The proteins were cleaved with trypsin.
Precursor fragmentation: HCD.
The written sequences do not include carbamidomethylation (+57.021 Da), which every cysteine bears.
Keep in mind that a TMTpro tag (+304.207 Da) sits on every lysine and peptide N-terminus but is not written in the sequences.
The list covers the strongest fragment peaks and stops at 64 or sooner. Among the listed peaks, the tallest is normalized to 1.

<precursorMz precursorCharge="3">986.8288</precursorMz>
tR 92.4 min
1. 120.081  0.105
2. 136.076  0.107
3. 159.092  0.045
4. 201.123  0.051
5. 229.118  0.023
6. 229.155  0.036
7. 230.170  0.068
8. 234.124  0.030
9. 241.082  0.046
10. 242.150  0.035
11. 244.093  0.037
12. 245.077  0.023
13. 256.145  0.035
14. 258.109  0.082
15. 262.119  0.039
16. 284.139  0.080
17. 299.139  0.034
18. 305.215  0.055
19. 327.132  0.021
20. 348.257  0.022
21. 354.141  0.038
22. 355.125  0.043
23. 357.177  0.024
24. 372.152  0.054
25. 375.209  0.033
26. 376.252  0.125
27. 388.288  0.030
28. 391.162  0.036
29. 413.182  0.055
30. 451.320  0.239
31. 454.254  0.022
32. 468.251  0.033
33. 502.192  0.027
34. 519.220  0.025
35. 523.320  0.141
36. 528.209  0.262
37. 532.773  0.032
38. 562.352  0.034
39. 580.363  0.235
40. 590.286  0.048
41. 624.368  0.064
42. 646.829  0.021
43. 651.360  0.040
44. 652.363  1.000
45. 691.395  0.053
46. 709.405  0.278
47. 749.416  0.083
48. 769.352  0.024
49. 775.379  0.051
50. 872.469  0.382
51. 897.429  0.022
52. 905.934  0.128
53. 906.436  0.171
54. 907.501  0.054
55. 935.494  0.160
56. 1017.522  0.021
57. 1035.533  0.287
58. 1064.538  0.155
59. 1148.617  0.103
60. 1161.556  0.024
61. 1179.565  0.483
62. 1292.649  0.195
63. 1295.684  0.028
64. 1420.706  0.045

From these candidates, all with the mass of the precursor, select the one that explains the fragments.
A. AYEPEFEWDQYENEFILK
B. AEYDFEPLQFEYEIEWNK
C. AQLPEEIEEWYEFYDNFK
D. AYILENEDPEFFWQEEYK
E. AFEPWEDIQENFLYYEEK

(E)
How many b and y ions does each candidate match? 2 for A, 2 for B, 2 for C, 3 for D and 16 for E.

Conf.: 99%
Ions assigned: imm. F (120.081); imm. Y (136.076); imm. W (159.092); int(DI-28) (201.123); int(DI) (229.118); int(NF-28) (234.124); int(IQ) (242.150); int(EN) (244.093); int(ED) (245.077); int(PW-28) (256.145); int(QE) (258.109); int(NF) (262.119); int(PW) (284.139); int(YY-28) (299.139); tag ion (305.215); int(YY) (327.132); a1 (348.257); int(QEN-18) (354.141); int(DIQ) (357.177); int(QEN) (372.152); b1 (376.252); int(ENF) (391.162); int(EPW) (413.182); y1 (451.320); int(QENF) (519.220); b2 (523.320); int(PWED) (528.209); y2-18 (562.352); y2 (580.363); a3 (624.368); b3 (652.363); y3-18 (691.395); y3 (709.405); b4 (749.416); int(PWEDIQ) (769.352); y4 (872.469); a5 (907.501); b5 (935.494); y5-18 (1017.522); y5 (1035.533); b6 (1064.538); y6 (1148.617); b7-18 (1161.556); b7 (1179.565); b8 (1292.649); y7 (1295.684); b9 (1420.706)